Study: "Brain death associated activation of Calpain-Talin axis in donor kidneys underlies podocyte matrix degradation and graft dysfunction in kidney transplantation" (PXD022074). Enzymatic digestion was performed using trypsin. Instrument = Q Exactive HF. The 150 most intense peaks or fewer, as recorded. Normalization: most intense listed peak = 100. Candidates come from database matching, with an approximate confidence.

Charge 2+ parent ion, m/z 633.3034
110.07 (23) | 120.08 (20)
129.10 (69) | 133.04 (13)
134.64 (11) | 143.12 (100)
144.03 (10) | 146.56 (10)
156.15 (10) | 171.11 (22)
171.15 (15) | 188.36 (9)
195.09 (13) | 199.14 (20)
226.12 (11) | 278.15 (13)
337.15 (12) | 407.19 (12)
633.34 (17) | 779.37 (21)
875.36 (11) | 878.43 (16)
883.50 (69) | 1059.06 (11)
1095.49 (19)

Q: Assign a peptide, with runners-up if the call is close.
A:
1) AVGC[Carbamidomethyl]VSWVEMK, probability 99%

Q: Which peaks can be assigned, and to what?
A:
278.15: y_2
407.19: y_3
779.37: y_6
878.43: y_7
1095.49: y_9
171.11: b_2
129.10: y_1-18
143.12: a_2
133.04: immonium C(cam)